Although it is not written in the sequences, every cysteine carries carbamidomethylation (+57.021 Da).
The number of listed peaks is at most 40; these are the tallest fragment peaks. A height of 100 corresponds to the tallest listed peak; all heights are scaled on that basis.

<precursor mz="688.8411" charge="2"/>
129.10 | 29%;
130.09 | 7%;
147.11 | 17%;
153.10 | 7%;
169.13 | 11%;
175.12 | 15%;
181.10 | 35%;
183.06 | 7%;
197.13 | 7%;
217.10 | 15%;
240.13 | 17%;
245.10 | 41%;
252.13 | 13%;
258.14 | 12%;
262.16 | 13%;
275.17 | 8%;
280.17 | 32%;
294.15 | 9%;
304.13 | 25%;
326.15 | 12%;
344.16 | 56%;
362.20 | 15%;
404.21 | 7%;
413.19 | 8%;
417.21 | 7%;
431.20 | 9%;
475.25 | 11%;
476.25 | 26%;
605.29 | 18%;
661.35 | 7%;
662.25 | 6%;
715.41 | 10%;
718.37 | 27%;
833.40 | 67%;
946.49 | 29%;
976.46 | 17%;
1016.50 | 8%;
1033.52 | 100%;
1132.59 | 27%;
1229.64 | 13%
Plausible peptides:
* M(ox)PVSIDLENSQK	0.99
Chemical formula: C57H97N15O22S
Theoretical neutral mass: 1375.6653 Da
Precursor error: +1.7 ppm
Backbone bonds with an ion: 11 of 11
From protein: Msx2-interacting protein (SPEN, Q96T58)
Protein positions: 2625-2636
Organism: Homo sapiens
Residues whose order the peaks leave open: none
Ion assignments: y1 +K 147.11, y2 +Q 275.17, y3 +S 362.20, y4 +N 476.25, y5 +E 605.29, y6 +L 718.37, y7 +D 833.40, y8 +I 946.49, y9 +S 1033.52, y10 +V 1132.59, y11 +P 1229.64, b2 +M(ox)P 245.10, b3 +V 344.16, b4 +S 431.20, y1-18 129.10, y1-17 130.09, y2-17 258.14, y9-17 1016.50, b2-64 181.10, b3-64 280.17, b3-18 326.15, b4-18 413.19, a2 217.10, internal PV-28 169.13, internal PV 197.13

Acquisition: The sample analysed here came from Homo sapiens. Experimental condition: strain: HEK293T; material: cells; method: Q Exactive, data-dependent MS/MS. The proteins were cleaved with trypsin. Precursors were fragmented using HCD.